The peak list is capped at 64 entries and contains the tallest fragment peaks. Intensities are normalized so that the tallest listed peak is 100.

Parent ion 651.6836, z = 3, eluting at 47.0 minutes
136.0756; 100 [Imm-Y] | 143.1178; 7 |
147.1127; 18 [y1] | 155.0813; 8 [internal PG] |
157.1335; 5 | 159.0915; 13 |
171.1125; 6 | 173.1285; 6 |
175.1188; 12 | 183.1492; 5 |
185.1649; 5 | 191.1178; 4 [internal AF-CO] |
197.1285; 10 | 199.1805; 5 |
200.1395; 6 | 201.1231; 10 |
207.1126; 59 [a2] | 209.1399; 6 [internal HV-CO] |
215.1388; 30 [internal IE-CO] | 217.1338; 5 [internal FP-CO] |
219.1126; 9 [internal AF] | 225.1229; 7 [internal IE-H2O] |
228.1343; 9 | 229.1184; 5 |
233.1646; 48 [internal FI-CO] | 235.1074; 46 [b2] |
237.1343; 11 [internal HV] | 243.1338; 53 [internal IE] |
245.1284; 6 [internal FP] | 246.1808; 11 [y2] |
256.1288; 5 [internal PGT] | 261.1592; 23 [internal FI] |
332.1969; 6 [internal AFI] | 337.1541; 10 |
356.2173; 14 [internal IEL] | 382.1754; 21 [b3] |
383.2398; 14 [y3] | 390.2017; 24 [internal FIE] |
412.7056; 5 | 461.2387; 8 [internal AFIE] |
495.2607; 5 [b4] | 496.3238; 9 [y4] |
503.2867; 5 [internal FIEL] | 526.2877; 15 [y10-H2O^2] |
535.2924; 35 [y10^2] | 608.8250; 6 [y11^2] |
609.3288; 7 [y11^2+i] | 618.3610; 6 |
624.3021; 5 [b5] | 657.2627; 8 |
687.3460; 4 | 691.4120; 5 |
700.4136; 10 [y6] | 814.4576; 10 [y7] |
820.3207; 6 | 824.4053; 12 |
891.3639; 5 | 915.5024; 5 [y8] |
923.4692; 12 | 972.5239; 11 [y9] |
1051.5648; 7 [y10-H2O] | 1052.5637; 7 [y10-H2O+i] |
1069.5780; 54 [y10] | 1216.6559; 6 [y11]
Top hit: YAFIELFPGTNGFLHVK
ID confidence: 0.99
PTMs: none | Formula: C96H137N21O23 | Monoisotopic mass: 1952.0196 Da | Intensity explained: 81% | Cleavages seen: 14 of 16 | Measured neutral mass: 1952.029 Da

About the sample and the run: The peptides result from digestion with trypsin. Acquisition details: instrument Q Exactive, fragmentation HCD.